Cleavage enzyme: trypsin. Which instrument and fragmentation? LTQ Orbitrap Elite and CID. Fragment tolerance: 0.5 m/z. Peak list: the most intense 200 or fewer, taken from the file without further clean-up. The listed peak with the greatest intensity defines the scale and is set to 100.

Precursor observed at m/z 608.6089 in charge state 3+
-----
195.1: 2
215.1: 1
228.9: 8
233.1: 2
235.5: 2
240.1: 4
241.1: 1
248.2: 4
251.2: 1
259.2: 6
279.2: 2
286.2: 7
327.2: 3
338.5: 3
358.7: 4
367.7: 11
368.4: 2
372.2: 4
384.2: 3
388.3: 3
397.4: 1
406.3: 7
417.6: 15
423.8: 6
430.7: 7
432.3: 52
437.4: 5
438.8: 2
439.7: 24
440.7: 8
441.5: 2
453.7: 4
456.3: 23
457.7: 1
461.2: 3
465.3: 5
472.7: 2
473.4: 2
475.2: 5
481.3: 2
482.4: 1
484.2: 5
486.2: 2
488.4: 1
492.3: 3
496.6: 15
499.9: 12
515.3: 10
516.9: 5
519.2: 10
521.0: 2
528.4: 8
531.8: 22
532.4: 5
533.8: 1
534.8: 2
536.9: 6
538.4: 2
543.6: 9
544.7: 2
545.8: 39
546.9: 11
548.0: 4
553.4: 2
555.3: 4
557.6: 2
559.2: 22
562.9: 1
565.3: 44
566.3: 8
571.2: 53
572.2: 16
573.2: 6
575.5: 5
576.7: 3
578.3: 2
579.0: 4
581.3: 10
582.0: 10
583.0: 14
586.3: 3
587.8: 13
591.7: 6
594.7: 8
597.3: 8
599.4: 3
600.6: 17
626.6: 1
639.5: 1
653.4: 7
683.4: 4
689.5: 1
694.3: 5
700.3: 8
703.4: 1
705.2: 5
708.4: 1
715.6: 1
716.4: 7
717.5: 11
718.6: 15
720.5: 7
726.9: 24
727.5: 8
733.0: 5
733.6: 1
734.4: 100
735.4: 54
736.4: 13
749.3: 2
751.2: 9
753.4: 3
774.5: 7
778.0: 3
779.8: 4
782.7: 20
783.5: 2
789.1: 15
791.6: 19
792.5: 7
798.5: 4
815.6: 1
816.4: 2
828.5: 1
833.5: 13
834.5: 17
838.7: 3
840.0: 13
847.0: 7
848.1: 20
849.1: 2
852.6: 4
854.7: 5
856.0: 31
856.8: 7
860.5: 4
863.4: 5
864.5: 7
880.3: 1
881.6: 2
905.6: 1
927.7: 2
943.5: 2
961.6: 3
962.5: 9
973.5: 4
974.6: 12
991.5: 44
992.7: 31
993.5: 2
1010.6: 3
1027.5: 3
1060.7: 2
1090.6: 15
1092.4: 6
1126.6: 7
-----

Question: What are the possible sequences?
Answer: (+42.01)-AEEM(+15.99)SEKQVYDAHTK
P(correct): 0.99
Runners-up: none

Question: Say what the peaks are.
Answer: 228.9 = y4++, 248.2 = y2+, 372.2 = b3+, 417.6 = y7++, 432.3 = b7++, 456.3 = y4+, 496.6 = b8++, 519.2 = b4+, 545.8 = b9++ or y9++, 571.2 = y5+, 572.2 = y5+ iso1, 717.5 = y6-NH3+ or b6-H2O+, 726.9 = y12++, 734.4 = y6+, 735.4 = y6+ iso1, 789.1 = b13++, 791.6 = y13++, 833.5 = y7+, 856.0 = y14++, 863.4 = b7+, 961.6 = y8+, 991.5 = b8+, 992.7 = b8+ iso1, 1090.6 = b9+

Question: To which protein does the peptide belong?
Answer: Caveolin-1 (CAV1, P33724), residues 33 to 47.

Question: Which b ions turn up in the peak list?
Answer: b3, b4, b7, b8, b9 and b13.

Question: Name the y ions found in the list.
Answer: y2, y4, y5, y6, y7, y8, y12, y13 and y14.

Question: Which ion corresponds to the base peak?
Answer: Ion: y6+. m/z: 734.4. Corresponds to the last 6 residues (YDAHTK), charge 1+.